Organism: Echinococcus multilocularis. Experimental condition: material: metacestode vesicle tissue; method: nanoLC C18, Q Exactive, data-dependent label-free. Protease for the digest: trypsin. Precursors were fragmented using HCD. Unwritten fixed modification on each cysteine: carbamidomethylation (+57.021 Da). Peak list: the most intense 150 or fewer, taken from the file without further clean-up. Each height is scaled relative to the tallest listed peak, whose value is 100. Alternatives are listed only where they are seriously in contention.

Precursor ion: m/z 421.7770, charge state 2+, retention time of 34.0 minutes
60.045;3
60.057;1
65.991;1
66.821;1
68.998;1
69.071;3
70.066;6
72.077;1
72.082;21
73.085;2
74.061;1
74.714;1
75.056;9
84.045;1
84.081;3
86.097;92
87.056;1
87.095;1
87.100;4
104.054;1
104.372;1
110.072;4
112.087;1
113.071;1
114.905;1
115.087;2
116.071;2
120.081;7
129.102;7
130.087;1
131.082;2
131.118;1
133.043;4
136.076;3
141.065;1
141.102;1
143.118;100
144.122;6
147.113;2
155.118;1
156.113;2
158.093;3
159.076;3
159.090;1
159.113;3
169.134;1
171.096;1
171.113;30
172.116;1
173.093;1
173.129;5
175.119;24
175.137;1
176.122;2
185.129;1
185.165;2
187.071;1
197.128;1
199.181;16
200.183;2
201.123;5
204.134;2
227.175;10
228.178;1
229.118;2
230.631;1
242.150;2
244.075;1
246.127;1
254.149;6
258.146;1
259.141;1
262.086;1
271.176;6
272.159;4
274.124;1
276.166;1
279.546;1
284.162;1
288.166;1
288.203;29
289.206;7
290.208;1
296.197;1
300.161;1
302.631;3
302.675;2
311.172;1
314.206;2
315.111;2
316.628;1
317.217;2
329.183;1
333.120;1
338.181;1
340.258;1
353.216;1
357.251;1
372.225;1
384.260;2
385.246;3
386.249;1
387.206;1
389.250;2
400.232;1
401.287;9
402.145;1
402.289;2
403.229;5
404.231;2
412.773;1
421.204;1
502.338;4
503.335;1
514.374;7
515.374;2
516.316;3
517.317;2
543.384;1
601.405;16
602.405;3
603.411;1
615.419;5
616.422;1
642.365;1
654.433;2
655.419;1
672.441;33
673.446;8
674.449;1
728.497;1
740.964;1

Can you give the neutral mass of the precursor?
The expression (m/z − 1.00728) × 2 evaluates to 841.539 Da.

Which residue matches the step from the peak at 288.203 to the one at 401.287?
For a gap of 113.084, the match is leucine or isoleucine (L/I), with residue mass 113.084.

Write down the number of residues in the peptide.
8 residues.

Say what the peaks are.
175.119 is y1 +R | 288.203 is y2 +I | 401.287 is y3 +L | 514.374 is y4 +L | 601.405 is y5 +S | 672.441 is y6 +A | 171.113 is b2 +GI | 242.150 is b3 +A | 329.183 is b4 +S | 158.093 is y1-NH3 | 271.176 is y2-NH3 | 384.260 is y3-NH3 | 654.433 is y6-H2O | 655.419 is y6-NH3 | 311.172 is b4-H2O | 143.118 is a2 | 412.773 is p-H2O(2+) | 131.082 is internal AS-CO | 141.065 is internal AS-H2O | 159.076 is internal AS | 173.129 is internal SL-CO | 185.129 is internal IA | 199.181 is internal LL-CO | 201.123 is internal SL | 227.175 is internal LL | 254.149 is internal IAS-H2O | 272.159 is internal IAS | 296.197 is internal SLL-H2O | 314.206 is internal SLL | 340.258 is internal LLI | 385.246 is internal IASL | 60.045 is immonium S | 86.097 is immonium L/I | 112.087 is immonium R-NH3 | 87.100 is immonium L/I 13C | 144.122 is a2 13C | 172.116 is b2 13C | 176.122 is y1 13C | 200.183 is internal LL-CO 13C | 228.178 is internal LL 13C | 289.206 is y2 13C | 290.208 is y2 13C2 | 386.249 is internal IASL 13C | 402.289 is y3 13C | 515.374 is y4 13C | 602.405 is y5 13C | 603.411 is y5 13C2 | 673.446 is y6 13C | 674.449 is y6 13C2

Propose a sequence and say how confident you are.
GIASLLIR
Est. probability: 99%
Not ruled out: none found

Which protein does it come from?
Titin (EmuJ_000226000, A0A087W1R5), residues 486 to 493.

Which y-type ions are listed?
y1, y2, y3, y4, y5 and y6.

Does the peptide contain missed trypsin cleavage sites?
Missed sites: 0.

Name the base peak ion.
m/z 143.118 is assigned as a2, that is, the first 2 residues (GI), charge 1+, minus CO.